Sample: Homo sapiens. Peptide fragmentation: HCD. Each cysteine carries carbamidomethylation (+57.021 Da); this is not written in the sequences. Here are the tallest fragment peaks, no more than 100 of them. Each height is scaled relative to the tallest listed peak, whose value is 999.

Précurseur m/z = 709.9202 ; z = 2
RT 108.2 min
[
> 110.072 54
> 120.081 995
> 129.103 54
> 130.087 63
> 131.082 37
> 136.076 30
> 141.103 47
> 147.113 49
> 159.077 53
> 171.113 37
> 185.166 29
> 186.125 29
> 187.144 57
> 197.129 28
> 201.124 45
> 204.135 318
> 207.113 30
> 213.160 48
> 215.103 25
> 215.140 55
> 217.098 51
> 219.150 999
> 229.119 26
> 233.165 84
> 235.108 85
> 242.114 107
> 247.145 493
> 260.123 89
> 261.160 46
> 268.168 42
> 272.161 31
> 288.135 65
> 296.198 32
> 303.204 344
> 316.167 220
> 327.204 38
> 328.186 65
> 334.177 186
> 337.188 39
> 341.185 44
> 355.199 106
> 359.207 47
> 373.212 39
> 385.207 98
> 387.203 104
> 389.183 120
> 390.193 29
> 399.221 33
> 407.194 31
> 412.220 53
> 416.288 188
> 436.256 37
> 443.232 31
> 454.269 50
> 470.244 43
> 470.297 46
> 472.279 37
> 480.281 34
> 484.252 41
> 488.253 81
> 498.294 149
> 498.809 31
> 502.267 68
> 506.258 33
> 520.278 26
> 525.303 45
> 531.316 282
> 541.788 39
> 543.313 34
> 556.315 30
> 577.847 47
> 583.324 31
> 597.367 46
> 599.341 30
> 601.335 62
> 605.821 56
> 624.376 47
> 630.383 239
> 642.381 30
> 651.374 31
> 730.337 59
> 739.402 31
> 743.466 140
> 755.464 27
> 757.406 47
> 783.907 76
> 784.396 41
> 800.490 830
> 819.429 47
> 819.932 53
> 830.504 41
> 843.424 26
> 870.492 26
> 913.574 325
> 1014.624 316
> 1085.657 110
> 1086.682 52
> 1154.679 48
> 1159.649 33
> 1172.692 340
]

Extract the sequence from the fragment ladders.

Charge 2+ and m/z 709.9202 put the neutral mass of the precursor at 1417.826 Da.

Here is the y series, read from the C-terminus and starting from water plus a proton (19.018):
y2 204.135: +185.117 = tentatively G + K, order unknown
y3 303.204: +99.069 = V
y4 416.288: +113.084 = L/I
y5 531.316: +115.028 = D
y6 630.383: +99.067 = V
y7 743.466: +113.083 = L/I
y8 800.490: +57.024 = G
y9 913.574: +113.084 = L/I
y10 1014.624: +101.050 = T
y11 1085.657: +71.033 = A
y12 1172.692: +87.035 = S
Between the last y ion and the whole peptide (MH+): 246.14 = tentatively F + V, order unknown

b ladder (N-terminus first), start = proton (1.007):
b2 247.145: +246.138 = tentatively F + V, order unknown
b3 334.177: +87.032 = S
b5 506.258: +172.081 = tentatively A + T, order unknown

So far the sequence reads {246.138}SATLGLVDLV{185.117}, with masses in place of the unread parts. I and L are not distinguished.

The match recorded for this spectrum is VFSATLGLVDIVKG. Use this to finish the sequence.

- VF: calculated 246.137, observed 246.138
- KG: calculated 185.116, observed 185.117
The whole peptide comes to 1417.818 Da, against 1417.826 measured.

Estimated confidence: 0.99
Assigned peaks:
F immonium 120.081
internal SA-CO 131.082
internal SA 159.077
internal LG 171.113
internal LV-CO 185.166
y_2-H2O 186.125
internal TL-CO 187.144
internal TL-H2O 197.129
internal DI-CO 201.124
y_2 204.135
internal FS-CO 207.113
internal LV 213.160
internal VD 215.103
internal TL 215.140
internal FS-H2O 217.098
a_2 219.150
internal DI 229.119
internal FS 235.108
internal SAT-H2O 242.114
b_2 247.145
internal SAT 260.123
internal TLG 272.161
y_3 303.204
b_3-H2O 316.167
internal LVD 328.186
b_3 334.177
internal SATL 373.212
internal GLVD 385.207
b_4-H2O 387.203
internal FSAT 407.194
y_4 416.288
b_5-H2O 488.253
y_10-H2O²⁺ 498.809
b_5 506.258
y_5 531.316
y_12-H2O²⁺ 577.847
b_6-H2O 601.335
y_6 630.383
y_13-H2O²⁺ 651.374
y_7 743.466
y_8 800.490
y_9 913.574
y_10 1014.624
y_11 1085.657
y_12-H2O 1154.679
y_12 1172.692